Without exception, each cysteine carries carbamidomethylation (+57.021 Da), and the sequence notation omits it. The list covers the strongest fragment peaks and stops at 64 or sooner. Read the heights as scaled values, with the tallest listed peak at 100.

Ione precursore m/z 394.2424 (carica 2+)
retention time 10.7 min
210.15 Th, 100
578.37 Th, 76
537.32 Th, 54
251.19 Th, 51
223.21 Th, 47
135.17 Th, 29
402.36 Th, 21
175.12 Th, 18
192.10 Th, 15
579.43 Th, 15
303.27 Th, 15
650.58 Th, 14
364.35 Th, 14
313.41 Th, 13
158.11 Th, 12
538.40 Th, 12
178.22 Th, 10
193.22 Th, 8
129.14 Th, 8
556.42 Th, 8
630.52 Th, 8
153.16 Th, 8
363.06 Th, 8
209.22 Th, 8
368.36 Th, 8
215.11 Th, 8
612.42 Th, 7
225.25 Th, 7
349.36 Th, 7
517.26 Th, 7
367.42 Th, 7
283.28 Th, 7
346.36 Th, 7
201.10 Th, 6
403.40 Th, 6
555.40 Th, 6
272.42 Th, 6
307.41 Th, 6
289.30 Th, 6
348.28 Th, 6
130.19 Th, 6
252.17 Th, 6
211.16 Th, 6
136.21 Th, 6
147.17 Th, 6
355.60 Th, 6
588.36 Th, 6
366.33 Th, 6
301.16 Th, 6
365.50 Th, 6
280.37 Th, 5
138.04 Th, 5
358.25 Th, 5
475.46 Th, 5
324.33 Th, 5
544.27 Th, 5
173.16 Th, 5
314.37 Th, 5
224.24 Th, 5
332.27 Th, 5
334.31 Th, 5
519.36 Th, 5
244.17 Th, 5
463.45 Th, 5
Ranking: {"HIIVDGK[Label:13C(6)]": 0.99}
Modifications: a heavy SILAC label on K7; Calculated mass: 786.4695 Da; Error: +0.9 ppm; Organism: Saccharomyces cerevisiae; Measured neutral mass: 786.470 Da; Order taken from the database: V4-D5
Fragment matches: y1-H2O at 135.17, y1 at 153.16, y2-H2O at 192.10, y2 at 210.15, a2 at 223.21, b2 at 251.19, b3 at 364.35, y5-H2O at 519.36, y5 at 537.32, y5 iso1 at 538.40, b5 at 578.37, b5 iso1 at 579.43, y6 at 650.58

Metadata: Species sampled: Saccharomyces cerevisiae. The sample: material: cells; medium: synthetic complete medium (SILAC light/heavy); time: early logarithmic phase. The protease here was trypsin. Spectra were acquired by CID fragmentation; the instrument was LTQ Orbitrap Velos. Fragment masses are of low resolution, good to about 0.5 m/z.